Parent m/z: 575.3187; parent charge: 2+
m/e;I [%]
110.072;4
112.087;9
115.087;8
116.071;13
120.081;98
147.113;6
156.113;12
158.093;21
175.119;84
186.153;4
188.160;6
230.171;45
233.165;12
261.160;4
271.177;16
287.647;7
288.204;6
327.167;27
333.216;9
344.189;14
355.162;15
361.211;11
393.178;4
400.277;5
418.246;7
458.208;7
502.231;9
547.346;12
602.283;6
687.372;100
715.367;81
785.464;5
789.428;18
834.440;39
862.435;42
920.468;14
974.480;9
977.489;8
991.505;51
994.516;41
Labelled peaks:
mz,ion
112.09,immonium R-NH3
120.08,immonium F
158.09,y1-NH3
175.12,y1
230.17,tag ion
233.17,int(LF-CO)
261.16,int(LF)
271.18,y2-NH3
288.20,y2
333.22,a1
355.16,int(SD(-h2o)GL)
361.21,b1
418.25,y3-NH3
602.28,b4
687.37,a5
715.37,b5
789.43,y7
834.44,a6
862.44,b6
ID: (tmt)-MSD(-h2o)GLFLR
How sure: moderate
Close rivals: (tmt)-MS(-h2o)DGLFLR (very low)
Neutral mass: 1148.623 Da

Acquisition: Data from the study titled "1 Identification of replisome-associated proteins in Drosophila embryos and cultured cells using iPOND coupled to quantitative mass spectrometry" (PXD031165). The sample was sourced from Drosophila melanogaster. Sample details: extract: iPOND streptavidin pull-down of EdU-labelled nascent chromatin; multiplexed conditions: EdU pulse and thymidine chase replicates. Digestion of the proteins employed trypsin. Fragmentation: HCD.